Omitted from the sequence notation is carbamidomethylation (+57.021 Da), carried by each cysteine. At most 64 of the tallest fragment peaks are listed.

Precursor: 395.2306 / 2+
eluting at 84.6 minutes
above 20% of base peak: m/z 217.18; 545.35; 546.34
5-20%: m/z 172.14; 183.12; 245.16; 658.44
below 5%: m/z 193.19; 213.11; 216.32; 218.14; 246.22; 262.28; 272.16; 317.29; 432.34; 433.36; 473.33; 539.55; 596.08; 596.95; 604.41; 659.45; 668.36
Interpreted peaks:
217.18 → a2
245.16 → b2
317.29 → y3
432.34 → y4
433.36 → y4 isotope
473.33 → b4
545.35 → y5
546.34 → y5 isotope
658.44 → y6
659.45 → y6 isotope
Candidates:
1. MIIDGLK: very likely, 95%
Mods: none
Formula: C35H64N8O10S
Theoretical neutral mass: 788.4466 Da
Bonds covered: 4 of 6
Taxon: Bdellovibrio bacteriovorus
Neutral mass: 788.447 Da

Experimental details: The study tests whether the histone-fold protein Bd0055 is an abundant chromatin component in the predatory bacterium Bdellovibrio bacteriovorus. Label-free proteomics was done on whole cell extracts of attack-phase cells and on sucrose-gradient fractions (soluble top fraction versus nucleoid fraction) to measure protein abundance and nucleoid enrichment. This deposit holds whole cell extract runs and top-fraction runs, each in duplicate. The sample: organism: Bdellovibrio bacteriovorus; material: cells; extract: sucrose gradient top fraction (soluble cytosolic proteins); method: LTQ Orbitrap Velos, CID, 120 min stepped gradient. The proteins underwent trypsin digestion. MS2 fragmentation method: CID. Fragment tolerance: 0.5 m/z.